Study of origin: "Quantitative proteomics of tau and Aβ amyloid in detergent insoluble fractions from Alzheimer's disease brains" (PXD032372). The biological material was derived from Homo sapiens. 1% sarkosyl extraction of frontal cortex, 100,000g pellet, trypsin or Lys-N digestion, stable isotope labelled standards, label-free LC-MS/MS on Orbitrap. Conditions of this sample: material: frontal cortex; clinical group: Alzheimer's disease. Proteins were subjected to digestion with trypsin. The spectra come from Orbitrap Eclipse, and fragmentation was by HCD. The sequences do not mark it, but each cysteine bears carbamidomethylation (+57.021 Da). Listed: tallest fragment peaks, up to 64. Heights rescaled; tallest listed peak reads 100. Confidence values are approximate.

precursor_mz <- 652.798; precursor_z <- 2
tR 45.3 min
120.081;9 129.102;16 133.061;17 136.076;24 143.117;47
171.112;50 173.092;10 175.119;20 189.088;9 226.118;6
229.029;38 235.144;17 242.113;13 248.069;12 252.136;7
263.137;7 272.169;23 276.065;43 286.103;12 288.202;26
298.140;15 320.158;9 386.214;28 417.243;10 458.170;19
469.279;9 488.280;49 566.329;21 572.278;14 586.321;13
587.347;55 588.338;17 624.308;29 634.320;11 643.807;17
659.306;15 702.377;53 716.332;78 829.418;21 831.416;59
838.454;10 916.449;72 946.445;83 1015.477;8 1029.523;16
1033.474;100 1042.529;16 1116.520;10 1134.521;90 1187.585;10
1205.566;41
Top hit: DCISLGSGEPNR
Estimated confidence: 99%
Competing matches: nothing close
Modifications: only the fixed ones | Theoretical neutral mass: 1303.5827 Da | Cleavages seen: 8 of 11 | Organism: Homo sapiens | Residues the ladder does not order: D1-C2, G8-E9, P10-N11
Interpreted peaks: y1 (175.119) | a2 (248.069) | b2 (276.065) | y3 (386.214) | b4-H2O (458.170) | y5 (572.278) | y6 (659.306) | y7 (716.332) | y8 (829.418) | y9 (916.449) | y10 (1029.523)
Looks chimeric with: YVGFGNTPPPQK (2+), giving b2 (263.137) | b3 (320.158) | y4 (469.279) | y5 (566.329) | y10 (1042.529)